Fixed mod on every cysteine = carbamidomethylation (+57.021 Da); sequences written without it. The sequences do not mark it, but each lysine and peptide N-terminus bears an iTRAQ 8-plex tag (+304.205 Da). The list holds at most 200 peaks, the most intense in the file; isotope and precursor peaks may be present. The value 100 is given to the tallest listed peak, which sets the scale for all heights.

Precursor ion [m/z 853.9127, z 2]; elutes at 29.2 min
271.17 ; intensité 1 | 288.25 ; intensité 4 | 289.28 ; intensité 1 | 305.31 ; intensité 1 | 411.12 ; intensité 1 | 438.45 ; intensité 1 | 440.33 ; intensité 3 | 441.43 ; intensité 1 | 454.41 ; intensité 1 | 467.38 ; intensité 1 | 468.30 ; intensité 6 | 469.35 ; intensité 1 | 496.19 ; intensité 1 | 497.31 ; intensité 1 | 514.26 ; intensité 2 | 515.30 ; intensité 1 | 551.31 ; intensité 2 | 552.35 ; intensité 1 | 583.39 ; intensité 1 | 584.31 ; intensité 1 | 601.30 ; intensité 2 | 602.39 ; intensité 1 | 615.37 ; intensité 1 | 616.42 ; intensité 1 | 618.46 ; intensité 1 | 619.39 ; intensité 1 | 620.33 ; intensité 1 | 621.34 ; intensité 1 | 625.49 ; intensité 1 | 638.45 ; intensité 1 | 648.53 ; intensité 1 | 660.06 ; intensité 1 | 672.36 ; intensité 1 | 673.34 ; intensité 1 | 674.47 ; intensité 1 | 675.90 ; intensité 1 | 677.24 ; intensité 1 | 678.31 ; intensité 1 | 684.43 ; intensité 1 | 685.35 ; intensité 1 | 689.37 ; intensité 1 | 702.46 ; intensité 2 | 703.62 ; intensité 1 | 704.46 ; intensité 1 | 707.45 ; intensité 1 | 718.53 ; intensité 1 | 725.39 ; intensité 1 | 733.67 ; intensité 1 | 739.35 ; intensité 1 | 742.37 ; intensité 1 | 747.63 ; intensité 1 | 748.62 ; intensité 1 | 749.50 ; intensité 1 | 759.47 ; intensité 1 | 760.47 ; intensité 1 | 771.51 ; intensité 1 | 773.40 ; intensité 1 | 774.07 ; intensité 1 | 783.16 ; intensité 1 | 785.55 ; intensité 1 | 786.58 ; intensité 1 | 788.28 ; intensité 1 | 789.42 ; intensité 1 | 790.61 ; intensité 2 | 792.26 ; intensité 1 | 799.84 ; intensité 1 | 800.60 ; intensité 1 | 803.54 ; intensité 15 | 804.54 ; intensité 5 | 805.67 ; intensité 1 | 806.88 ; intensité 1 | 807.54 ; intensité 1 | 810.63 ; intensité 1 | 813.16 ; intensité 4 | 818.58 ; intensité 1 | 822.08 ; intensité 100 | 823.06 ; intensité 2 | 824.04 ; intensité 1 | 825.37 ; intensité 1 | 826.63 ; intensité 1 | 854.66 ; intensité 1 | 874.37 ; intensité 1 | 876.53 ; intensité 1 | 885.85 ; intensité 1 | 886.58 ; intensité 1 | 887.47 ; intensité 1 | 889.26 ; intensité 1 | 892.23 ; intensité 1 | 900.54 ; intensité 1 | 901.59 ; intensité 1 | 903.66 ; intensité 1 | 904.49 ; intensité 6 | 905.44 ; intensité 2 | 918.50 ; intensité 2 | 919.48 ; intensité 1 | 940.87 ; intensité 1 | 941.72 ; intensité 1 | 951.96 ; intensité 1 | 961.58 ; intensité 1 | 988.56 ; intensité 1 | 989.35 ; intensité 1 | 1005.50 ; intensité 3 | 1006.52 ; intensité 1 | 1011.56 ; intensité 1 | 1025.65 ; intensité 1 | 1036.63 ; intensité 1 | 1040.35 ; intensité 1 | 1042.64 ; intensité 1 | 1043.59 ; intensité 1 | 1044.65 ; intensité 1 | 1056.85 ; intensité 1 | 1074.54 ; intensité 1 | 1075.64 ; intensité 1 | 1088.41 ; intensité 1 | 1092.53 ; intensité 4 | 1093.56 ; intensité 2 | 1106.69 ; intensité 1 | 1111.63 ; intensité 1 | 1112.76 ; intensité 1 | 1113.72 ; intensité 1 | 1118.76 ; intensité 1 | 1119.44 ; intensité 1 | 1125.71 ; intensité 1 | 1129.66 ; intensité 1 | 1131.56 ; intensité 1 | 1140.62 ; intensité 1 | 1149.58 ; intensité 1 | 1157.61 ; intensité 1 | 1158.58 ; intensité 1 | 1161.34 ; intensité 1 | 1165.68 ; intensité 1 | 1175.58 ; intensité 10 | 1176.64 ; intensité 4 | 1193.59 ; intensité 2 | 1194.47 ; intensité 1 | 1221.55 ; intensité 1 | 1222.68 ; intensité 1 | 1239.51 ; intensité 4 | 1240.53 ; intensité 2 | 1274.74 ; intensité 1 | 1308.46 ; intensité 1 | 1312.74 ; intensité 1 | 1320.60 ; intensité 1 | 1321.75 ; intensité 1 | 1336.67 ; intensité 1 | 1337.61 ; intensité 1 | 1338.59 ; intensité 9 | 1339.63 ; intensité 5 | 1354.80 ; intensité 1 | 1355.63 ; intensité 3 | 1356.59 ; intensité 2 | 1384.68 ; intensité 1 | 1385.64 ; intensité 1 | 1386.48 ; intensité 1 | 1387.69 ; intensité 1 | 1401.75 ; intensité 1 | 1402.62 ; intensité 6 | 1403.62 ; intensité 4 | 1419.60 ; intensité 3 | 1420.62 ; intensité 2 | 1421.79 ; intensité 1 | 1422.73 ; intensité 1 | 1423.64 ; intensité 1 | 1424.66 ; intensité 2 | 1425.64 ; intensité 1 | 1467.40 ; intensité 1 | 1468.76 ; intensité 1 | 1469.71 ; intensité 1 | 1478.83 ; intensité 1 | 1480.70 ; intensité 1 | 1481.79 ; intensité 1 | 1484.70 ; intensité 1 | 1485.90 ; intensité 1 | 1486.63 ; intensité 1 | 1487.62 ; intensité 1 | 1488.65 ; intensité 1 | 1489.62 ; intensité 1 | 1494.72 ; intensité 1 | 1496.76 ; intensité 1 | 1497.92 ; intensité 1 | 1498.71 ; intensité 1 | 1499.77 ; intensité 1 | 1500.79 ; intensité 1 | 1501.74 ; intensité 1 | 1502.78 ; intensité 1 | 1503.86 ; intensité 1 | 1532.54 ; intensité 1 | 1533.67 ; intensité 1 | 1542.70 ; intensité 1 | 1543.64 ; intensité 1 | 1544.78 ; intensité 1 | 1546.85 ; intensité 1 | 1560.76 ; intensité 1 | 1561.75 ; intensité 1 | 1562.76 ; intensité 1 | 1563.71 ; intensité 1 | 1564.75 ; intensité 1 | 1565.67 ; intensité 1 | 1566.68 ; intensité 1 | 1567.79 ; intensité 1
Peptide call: YM(+15.99)SSDTTSPELR 0.99
Chemical formula: C64[13C]7H115N18[15N]O27S; Theoretical neutral mass: 1705.8136 Da; Share of listed intensity explained: 30%; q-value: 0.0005; Stretches of unproven order: S3-D5, P9-E10, L11-R12
Peak assignments:
- 288.25: y_2
- 440.33: a_1
- 468.30: b_1
- 469.35: b_1 M+1
- 514.26: y_4
- 515.30: y_4 M+1
- 601.30: y_5
- 602.39: y_5 M+1
- 803.54: y_7
- 804.54: y_7 M+1
- 904.49: b_5
- 905.44: b_5 M+1
- 1092.53: y_10
- 1093.56: y_10 M+1
- 1175.58: b_8-H2O
- 1176.64: b_8-H2O M+1
- 1239.51: y_11
- 1240.53: y_11 M+1
- 1402.62: b_10-NH3
- 1403.62: b_10-NH3 M+1
- 1419.60: b_10
- 1420.62: b_10 M+1

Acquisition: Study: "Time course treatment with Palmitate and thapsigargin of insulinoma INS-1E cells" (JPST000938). This sample is of Rattus rattus origin. Sample conditions: material: INS-1E insulinoma cells; strain: INS-1E. The proteins had been digested by trypsin. These are CID spectra acquired on LTQ Orbitrap Velos. MS2 resolution: low (0.5 m/z tolerance).